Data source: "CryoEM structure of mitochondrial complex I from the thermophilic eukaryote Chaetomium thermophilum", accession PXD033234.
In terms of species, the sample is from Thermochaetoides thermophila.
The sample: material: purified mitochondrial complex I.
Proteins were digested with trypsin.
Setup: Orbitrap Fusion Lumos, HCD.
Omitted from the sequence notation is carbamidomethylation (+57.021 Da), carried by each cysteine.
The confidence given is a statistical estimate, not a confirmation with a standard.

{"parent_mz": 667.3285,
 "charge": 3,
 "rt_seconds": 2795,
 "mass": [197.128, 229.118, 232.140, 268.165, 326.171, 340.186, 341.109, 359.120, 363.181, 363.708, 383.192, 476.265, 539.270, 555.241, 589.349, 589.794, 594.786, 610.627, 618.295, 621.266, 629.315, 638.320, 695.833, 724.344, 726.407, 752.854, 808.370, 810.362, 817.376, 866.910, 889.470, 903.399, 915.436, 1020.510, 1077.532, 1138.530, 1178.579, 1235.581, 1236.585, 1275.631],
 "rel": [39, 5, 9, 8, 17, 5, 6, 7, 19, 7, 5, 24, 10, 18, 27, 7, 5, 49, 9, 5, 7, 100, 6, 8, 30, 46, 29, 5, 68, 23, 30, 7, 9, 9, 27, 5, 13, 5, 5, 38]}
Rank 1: GLPVEGGDPTGMYHLIMGR
Match confidence: near certain
Alternative assignments: none
Precursor error: -0.9 ppm
Explained intensity: 93%
Backbone bonds with an ion: 16 of 18
From protein: Cholesterol oxidase (CTHT_0027980, G0S7F7)
Location: 183-201
Species: Chaetomium thermophilum
Order not shown by the fragments: G1-L2, G18-R19
Annotation: 638.32 is y11²⁺ | 817.38 is y15²⁺ | 610.63 is y17³⁺ | 752.85 is y14²⁺ | 197.13 is PV internal | 1275.63 is y11 | 726.41 is y6 | 889.47 is y7 | 808.37 is y15-H2O²⁺ | 1077.53 is y9 | 589.35 is y5 | 476.27 is y4 | 866.91 is y16²⁺ | 363.18 is y3 | 555.24 is PVEGGD internal | 326.17 is PVE internal | 1178.58 is y10 | 539.27 is y9²⁺ | 1020.51 is y8 | 232.14 is y2 | 915.44 is y17²⁺ | 724.34 is y13²⁺ | 268.17 is b3 | 363.71 is y6²⁺ | 629.32 is y11-H2O²⁺ | 589.79 is y10²⁺ | 359.12 is EGGD internal | 695.83 is y12²⁺ | 383.19 is PVEG internal | 229.12 is VE internal